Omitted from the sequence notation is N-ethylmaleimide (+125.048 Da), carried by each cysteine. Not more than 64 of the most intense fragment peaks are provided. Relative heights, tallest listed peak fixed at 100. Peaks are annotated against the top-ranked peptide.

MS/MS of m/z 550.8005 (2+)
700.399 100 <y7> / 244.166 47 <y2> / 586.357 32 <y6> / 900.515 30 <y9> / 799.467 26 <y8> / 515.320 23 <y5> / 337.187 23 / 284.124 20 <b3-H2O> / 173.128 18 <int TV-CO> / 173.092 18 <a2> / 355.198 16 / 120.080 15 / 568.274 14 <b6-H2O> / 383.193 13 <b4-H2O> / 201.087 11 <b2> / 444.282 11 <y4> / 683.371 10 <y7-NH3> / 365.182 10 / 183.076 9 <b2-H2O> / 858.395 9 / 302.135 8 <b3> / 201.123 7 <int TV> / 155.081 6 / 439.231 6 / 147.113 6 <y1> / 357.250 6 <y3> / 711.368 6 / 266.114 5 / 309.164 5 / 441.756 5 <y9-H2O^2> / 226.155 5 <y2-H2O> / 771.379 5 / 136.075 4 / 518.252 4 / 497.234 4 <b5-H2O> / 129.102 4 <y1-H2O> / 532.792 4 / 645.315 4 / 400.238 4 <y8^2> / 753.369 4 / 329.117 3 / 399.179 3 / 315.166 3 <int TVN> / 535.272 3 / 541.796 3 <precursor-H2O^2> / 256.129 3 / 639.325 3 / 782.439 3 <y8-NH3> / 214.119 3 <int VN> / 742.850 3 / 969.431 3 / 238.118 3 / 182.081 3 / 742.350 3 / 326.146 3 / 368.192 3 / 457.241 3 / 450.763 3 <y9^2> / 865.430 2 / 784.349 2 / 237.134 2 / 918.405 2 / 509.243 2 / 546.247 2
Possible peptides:
* EATVNAASLPK - 99%
Mass error: -0.8 ppm; Intensity explained: 72%; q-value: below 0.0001; Order taken from the database: E1-A2

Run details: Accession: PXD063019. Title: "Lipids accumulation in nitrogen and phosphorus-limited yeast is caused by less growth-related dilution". The study's record names Yarrowia lipolytica and Rhodotorula toruloides. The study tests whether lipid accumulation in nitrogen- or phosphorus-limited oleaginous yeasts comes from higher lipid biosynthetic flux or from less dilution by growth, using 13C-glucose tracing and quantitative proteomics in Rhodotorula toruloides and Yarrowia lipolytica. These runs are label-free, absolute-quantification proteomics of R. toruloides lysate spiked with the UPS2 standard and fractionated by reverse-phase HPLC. Recorded for this sample: strain: IFO0880; material: cells; method: label-free data-dependent acquisition, Orbitrap Fusion Lumos. Digestion enzyme: trypsin. Precursor fragmentation: HCD.